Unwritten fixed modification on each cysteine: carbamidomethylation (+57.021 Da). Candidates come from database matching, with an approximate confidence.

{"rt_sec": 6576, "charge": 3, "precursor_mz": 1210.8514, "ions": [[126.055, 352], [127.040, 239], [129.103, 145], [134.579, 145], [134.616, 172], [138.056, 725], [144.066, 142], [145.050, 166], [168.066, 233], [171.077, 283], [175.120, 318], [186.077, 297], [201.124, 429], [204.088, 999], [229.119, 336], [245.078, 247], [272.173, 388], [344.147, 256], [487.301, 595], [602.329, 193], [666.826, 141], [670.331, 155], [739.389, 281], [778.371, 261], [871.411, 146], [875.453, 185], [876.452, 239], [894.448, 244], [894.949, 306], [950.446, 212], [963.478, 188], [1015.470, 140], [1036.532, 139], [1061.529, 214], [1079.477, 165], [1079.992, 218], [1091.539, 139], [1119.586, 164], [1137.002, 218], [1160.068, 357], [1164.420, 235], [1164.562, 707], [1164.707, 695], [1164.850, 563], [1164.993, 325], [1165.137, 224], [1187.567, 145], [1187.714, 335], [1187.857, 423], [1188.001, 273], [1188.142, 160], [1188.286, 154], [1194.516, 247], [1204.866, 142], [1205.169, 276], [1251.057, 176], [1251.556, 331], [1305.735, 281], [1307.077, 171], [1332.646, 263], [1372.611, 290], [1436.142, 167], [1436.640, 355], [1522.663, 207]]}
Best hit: VEDEDGDGANQLDDEEGTWSETFQSHHDSKPR 99%
Modifications: none
Molecular formula: C149H216N44O63
Theoretical neutral mass: 3629.5051 Da
Precursor mass error: +7.5 ppm
Bonds covered: 18 of 31
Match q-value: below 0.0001
From protein: Glucosidase II subunit alpha (101739156, L8B8U1)
Position in protein: 182-213
Organism: Bombyx mori
Precursor neutral mass: 3629.532 Da
Order not shown by the fragments: V1-E2, E4-D7, G8-Q11, D14-E16, G17-T18, S20-E21, T22-F23, S29-K30
Labelled peaks:
y4: 487.301
a2: 201.124
y2: 272.173
y25^2 isotope: 1436.640
b2: 229.119
y21^2 isotope: 1251.556
y1: 175.120
y6: 739.389
prec-NH3^3: 1205.169
y13^2: 778.371
b3: 344.147
y20^2: 1194.516
y7: 876.452
y19^2: 1137.002
y16^2: 950.446
y5: 602.329
y8: 963.478
y21^2: 1251.057
y25^2: 1436.142
y11^2: 670.331
y14^2: 871.411
y9: 1091.539

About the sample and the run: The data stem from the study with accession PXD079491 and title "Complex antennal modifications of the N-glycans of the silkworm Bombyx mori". organism=Bombyx mori. Silkworm proteins, HILIC-enriched and trypsin-digested in solution (or gel bands in-gel digested), run on an Ultimate 3000 nano-HPLC with PepMap precolumn and a Q Exactive HF by LC-MS/MS. Sample details: extract: HILIC glycopeptide enrichment, trypsin in-solution digest. Protease: trypsin. Mass spectrometer Q Exactive HF, fragmentation HCD.